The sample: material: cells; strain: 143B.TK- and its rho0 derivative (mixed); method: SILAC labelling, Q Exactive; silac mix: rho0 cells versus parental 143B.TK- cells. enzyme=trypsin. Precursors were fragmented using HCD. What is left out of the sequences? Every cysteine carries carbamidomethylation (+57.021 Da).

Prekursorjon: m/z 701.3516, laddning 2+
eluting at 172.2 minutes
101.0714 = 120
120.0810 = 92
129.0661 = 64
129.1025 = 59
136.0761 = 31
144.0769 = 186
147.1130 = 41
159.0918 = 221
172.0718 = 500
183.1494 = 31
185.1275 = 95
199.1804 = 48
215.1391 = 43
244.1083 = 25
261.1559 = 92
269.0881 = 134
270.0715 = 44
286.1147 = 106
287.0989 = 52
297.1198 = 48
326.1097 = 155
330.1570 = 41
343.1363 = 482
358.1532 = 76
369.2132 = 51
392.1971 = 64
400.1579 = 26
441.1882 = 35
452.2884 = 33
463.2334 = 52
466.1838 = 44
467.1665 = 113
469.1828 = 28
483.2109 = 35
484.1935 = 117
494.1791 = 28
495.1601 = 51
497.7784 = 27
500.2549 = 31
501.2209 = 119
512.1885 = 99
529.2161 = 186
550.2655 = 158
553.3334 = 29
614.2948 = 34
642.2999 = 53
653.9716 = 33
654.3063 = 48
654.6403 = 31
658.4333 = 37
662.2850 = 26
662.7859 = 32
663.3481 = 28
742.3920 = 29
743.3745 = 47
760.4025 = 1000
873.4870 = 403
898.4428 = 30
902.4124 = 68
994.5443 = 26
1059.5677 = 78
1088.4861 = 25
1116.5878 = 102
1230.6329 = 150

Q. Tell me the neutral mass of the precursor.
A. The value is 1400.689 Da, the product of (m/z − 1.00728) and 2.

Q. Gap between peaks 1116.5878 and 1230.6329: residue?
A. Gap of 114.0451 observed, consistent with residue mass 114.0429 for asparagine (N).

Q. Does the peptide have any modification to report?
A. Modified: yes (carbamylation on the N-terminus).

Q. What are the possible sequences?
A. {"[Carbamyl]-QNGWLPISAMNK": "99%"}

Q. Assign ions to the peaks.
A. 147.1130 y1+ | 261.1559 y2+ | 392.1971 y3+ | 463.2334 y4+ | 550.2655 y5+ | 663.3481 y6+ | 760.4025 y7+ | 873.4870 y8+ | 1059.5677 y9+ | 1116.5878 y10+ | 1230.6329 y11+ | 172.0718 b1+ | 286.1147 b2+ | 343.1363 b3+ | 529.2161 b4+ | 642.2999 b5+ | 129.1025 y1-H2O+ | 742.3920 y7-H2O+ | 743.3745 y7-NH3+ | 269.0881 b2-NH3+ | 326.1097 b3-NH3+ | 512.1885 b4-NH3+ | 144.0769 a1+ | 501.2209 a4+ | 244.1083 internal-GW | 358.1532 internal-NGW | 369.2132 internal-PISA | 500.2549 internal-PISAM | 614.2948 internal-PISAMN | 101.0714 imm(Q) | 159.0918 imm(W)

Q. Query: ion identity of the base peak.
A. m/z 760.4025 corresponds to y7+, i.e. the last 7 residues (PISAMNK), charge 1+.

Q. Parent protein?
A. NADH dehydrogenase [ubiquinone] flavoprotein 2, mitochondrial (NDUFV2, P19404), residues 89 to 100.

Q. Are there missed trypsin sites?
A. Zero missed sites.